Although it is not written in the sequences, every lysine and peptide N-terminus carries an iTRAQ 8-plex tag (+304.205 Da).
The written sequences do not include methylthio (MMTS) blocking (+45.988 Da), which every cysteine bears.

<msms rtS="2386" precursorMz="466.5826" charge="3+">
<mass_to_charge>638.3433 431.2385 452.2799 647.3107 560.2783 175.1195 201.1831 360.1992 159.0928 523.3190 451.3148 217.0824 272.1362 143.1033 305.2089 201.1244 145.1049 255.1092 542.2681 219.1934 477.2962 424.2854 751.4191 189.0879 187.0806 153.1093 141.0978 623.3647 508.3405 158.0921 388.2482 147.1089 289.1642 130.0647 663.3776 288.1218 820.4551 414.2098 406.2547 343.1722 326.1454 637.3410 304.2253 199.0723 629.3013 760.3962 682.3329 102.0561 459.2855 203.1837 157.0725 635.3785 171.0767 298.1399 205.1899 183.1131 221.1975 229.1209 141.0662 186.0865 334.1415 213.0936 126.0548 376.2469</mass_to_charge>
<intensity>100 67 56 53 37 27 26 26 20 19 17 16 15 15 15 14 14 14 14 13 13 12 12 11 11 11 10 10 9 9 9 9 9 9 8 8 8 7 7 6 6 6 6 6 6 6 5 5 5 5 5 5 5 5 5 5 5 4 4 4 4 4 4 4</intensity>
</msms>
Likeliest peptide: FADLSEAANR
Conf.: very strong
Matched intensity: 63%
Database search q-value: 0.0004
Taxon: Homo sapiens
Observed mass: 1396.726 Da
Stretches of unproven order: none
Marked peaks: 638.34 is b_3, 431.24 is y_4, 452.28 is b_1, 647.31 is y_6, 560.28 is y_5, 175.12 is y_1, 360.20 is y_3, 523.32 is b_2, 217.08 is SE internal, 272.14 is y_2-NH3, 201.12 is LS internal, 542.27 is y_5-H2O, 424.29 is a_1, 751.42 is b_4, 189.09 is SE-CO internal, 158.09 is y_1-NH3, 289.16 is y_2, 288.12 is SEA internal, 820.46 is b_5-H2O, 414.21 is y_4-NH3, 343.17 is y_3-NH3, 199.07 is SE-H2O internal, 629.30 is y_6-H2O, 760.40 is y_7, 102.06 is immonium E, 183.11 is LS-H2O internal, 186.09 is AN internal

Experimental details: Species of origin: Homo sapiens. Sample conditions: strain: Calu-3; material: cells. The protease here was trypsin. MS used: TripleTOF 5600.